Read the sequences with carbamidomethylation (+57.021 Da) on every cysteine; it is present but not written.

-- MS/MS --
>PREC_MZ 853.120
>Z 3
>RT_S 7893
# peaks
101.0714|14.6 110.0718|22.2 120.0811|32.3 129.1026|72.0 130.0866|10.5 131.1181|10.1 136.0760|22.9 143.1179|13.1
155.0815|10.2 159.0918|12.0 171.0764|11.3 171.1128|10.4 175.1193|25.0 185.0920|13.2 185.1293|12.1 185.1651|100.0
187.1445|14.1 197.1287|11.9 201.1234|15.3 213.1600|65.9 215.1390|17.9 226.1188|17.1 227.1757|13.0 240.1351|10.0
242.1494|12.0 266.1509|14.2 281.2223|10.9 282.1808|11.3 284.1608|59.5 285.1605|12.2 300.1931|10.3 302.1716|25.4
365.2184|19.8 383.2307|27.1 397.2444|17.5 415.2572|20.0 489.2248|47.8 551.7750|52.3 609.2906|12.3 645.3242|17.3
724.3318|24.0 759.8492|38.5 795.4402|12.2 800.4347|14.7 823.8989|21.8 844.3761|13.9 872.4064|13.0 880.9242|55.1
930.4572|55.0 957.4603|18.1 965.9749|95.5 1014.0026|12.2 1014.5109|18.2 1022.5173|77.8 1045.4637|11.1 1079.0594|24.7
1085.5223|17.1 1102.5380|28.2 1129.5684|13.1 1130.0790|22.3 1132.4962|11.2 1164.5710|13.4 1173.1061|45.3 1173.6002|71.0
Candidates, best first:
#1 VLSTLLAVNKATEDQLSERPCGR	99%
Modified residues: only the fixed ones
Elemental formula: C107H185N33O37S
From protein: Rho guanine nucleotide exchange factor 6 (ARHGEF6, Q15052)
Species: Homo sapiens
Measured neutral mass: 2556.338 Da
Order taken from the database: V1-L2, T12-E13, Q15-E18, P20-G22
Assigned peaks: y1 175.1193 | y4 489.2248 | y5 645.3242 | y9 1102.5380 | y9²⁺ 551.7750 | y10²⁺ 609.2906 | y12²⁺ 724.3318 | y13²⁺ 759.8492 | y14²⁺ 823.8989 | y15²⁺ 880.9242 | y16²⁺ 930.4572 | y17²⁺ 965.9749 | y18²⁺ 1022.5173 | y19²⁺ 1079.0594 | y20²⁺ 1129.5684 | y21²⁺ 1173.1061 | b2 213.1600 | b3 300.1931 | y7-NH3 844.3761 | y8-NH3 957.4603 | y9-NH3 1085.5223 | y15-NH3²⁺ 872.4064 | y18-NH3²⁺ 1014.0026 | y21-NH3²⁺ 1164.5710 | b3-H2O 282.1808 | b4-H2O 383.2307 | a2 185.1651 | internal AV-CO 143.1179 | internal AV 171.1128 | internal LA 185.1293 | internal TL-CO 187.1445 | internal TL-H2O 197.1287 | internal LS 201.1234 | internal TL 215.1390 | internal LL 227.1757 | internal QL 242.1494 | internal LST-H2O 284.1608 | internal LST 302.1716 | internal LSTL 415.2572 | imm Q 101.0714 | y18-NH3²⁺ iso1 1014.5109 | y20²⁺ iso1 1130.0790 | y21²⁺ iso1 1173.6002

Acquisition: The biological material was derived from Homo sapiens. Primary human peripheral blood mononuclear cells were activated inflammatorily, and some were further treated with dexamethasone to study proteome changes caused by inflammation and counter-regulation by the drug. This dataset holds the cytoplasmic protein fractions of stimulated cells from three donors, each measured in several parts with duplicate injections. Sample conditions: material: peripheral blood mononuclear cells; treatment: inflammatory stimulation; extract: cytoplasmic protein fraction; method: Q Exactive, shotgun LC-MS/MS. The sample was digested using trypsin. Acquired with HCD fragmentation.